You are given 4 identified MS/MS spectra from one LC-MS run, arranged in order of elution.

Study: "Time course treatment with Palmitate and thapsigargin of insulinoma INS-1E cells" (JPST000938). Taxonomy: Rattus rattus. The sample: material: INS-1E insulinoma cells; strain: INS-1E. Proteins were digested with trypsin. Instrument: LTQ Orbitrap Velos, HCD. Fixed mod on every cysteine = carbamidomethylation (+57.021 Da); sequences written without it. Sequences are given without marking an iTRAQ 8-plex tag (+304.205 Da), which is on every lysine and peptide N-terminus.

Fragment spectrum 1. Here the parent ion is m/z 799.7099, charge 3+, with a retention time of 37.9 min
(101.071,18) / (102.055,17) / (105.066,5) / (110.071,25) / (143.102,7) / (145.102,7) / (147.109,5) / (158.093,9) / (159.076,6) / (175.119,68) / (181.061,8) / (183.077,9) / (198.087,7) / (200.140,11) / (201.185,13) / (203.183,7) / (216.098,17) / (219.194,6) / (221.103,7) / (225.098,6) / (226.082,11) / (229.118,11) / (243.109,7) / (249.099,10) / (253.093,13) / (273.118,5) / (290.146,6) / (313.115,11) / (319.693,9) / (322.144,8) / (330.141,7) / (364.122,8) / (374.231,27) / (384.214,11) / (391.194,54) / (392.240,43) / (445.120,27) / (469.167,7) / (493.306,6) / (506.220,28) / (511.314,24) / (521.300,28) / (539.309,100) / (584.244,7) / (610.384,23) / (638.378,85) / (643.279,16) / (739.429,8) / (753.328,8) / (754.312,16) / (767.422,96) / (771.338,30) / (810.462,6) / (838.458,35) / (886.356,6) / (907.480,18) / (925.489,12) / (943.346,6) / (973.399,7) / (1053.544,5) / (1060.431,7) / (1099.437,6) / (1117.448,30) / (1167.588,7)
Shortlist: {"SFVEASQNIGSSDQHDTDR": "99%"}
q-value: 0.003
Interpreted peaks: 175.119 y1 +R, 290.146 y2 +D, 391.194 y3 +T, 506.220 y4 +D, 643.279 y5 +H, 322.144 y5^2+, 771.338 y6 +Q, 886.356 y7 +D, 973.399 y8 +S, 1060.431 y9 +S, 1117.448 y10 +G, 392.240 b1 +S, 539.309 b2 +F, 638.378 b3 +V, 767.422 b4 +E, 838.458 b5 +A, 925.489 b6 +S, 1053.544 b7 +Q, 1167.588 b8 +N, 158.093 y1-NH3, 273.118 y2-NH3, 753.328 y6-H2O, 754.312 y6-NH3, 1099.437 y10-H2O, 521.300 b2-H2O, 907.480 b6-H2O, 511.314 a2, 610.384 a3, 739.429 a4, 810.462 a5, 159.076 AS internal, 198.087 SQ-H2O internal, 216.098 SQ internal, 225.098 HD-CO internal, 229.118 VE internal, 243.109 QN internal, 253.093 HD internal, 330.141 SQN internal, 469.167 HDTD internal, 101.071 imm(Q), 102.055 imm(E), 110.071 imm(H)

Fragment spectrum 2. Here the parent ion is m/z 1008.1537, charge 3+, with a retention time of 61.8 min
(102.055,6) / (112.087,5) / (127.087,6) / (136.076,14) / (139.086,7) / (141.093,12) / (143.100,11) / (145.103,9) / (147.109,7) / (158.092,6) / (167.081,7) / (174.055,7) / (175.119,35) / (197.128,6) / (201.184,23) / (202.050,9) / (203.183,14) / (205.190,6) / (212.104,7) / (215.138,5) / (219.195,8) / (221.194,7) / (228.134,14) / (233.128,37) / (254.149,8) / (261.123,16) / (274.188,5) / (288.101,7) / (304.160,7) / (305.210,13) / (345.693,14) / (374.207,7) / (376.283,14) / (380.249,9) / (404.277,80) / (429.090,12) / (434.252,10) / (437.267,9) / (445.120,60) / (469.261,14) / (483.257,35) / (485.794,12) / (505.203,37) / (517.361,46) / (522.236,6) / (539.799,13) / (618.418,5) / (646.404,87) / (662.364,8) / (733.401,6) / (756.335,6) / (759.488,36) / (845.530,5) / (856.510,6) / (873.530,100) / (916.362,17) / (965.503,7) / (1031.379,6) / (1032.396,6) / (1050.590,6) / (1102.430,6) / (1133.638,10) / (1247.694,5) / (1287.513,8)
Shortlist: {"VIEINPYLLGTM[Oxidation]AGGAADCSFW[Dioxidation]ER": "90%"}
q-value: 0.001
Interpreted peaks: 175.119 y1 +R, 304.160 y2 +E, 522.236 y3 +W[Dioxidation], 756.335 y5 +SF, 916.362 y6 +C, 1031.379 y7 +D, 1102.430 y8 +A, 1287.513 y11 +GGA, 404.277 b1 +V, 517.361 b2 +I, 646.404 b3 +E, 759.488 b4 +I, 873.530 b5 +N, 1133.638 b7 +PY, 158.092 y1-NH3, 505.203 y3-NH3, 856.510 b5-NH3, 376.283 a1, 618.418 a3, 845.530 a5, 212.104 NP internal, 228.134 IN internal, 233.128 PY-CO internal, 261.123 PY internal, 374.207 PYL internal, 102.055 imm(E), 112.087 imm(R-NH3), 136.076 imm(Y), 305.210 whole tag, 1032.396 y7 isotope

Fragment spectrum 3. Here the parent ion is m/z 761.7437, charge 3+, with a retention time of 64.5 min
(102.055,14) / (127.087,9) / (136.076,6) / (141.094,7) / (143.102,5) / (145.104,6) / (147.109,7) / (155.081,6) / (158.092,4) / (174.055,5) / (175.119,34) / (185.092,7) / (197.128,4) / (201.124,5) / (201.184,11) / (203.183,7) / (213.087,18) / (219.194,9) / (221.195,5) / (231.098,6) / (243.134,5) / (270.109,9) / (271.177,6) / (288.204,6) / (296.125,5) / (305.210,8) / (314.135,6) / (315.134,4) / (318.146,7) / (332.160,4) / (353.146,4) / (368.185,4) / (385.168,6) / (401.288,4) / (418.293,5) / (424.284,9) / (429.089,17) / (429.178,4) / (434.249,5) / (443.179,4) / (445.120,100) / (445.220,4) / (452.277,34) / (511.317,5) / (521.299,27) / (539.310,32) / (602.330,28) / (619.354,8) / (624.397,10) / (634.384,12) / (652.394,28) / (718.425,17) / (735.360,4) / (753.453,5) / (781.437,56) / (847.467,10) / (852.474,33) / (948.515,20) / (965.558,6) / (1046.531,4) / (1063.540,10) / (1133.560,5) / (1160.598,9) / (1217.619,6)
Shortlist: {"FSLEALTGPDTEVW[Dioxidation]LIR": "90%"}
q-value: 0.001
Interpreted peaks: 175.119 y1 +R, 288.204 y2 +I, 401.288 y3 +L, 619.354 y4 +W[Dioxidation], 718.425 y5 +V, 847.467 y6 +E, 948.515 y7 +T, 1063.540 y8 +D, 1160.598 y9 +P, 1217.619 y10 +G, 452.277 b1 +F, 539.310 b2 +S, 652.394 b3 +L, 781.437 b4 +E, 852.474 b5 +A, 965.558 b6 +L, 158.092 y1-NH3, 271.177 y2-NH3, 602.330 y4-NH3, 521.299 b2-H2O, 634.384 b3-H2O, 424.284 a1, 511.317 a2, 624.397 a3, 753.453 a4, 127.087 GP-CO internal, 155.081 GP internal, 185.092 PD-CO internal, 201.124 SL internal, 213.087 PD internal, 231.098 TE internal, 243.134 LE internal, 270.109 GPD internal, 296.125 PDT-H2O internal, 314.135 PDT internal, 318.146 VW[Dioxidation] internal, 332.160 W[Dioxidation]L internal, 443.179 PDTE internal, 102.055 imm(E), 305.210 whole tag

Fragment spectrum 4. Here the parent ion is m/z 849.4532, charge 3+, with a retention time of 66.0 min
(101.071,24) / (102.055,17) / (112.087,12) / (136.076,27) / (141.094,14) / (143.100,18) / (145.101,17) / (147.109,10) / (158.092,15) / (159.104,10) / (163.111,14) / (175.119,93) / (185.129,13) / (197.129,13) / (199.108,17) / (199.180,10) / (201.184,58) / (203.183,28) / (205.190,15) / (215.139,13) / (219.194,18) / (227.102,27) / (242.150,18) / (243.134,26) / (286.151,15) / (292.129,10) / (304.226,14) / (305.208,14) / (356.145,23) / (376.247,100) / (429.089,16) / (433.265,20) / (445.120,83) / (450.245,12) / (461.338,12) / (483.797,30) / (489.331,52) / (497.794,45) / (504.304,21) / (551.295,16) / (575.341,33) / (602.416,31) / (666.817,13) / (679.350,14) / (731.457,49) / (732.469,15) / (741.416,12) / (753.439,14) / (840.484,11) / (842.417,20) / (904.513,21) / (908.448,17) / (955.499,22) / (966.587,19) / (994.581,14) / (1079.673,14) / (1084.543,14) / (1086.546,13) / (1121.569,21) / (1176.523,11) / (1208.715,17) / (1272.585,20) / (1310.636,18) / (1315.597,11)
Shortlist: {"ALLELQLEPEELYQTFQR + a sodium ion in place of a proton (+21.982 Da) (site open)": "90%"}
Interpreted peaks: 175.119 y1 +R, 450.245 y3 +FQ, 551.295 y4 +T, 679.350 y5 +Q, 842.417 y6 +Y, 955.499 y7 +L, 1084.543 y8 +E, 1310.636 y10 +PE, 376.247 b1 +A, 489.331 b2 +L, 602.416 b3 +L, 753.439 b4 +E[Cation:Na], 994.581 b6 +LQ, 158.092 y1-NH3, 286.151 y2-NH3, 461.338 a2, 966.587 a6, 356.145 EPE internal, 101.071 imm(Q), 102.055 imm(E), 112.087 imm(R-NH3), 136.076 imm(Y), 305.208 whole tag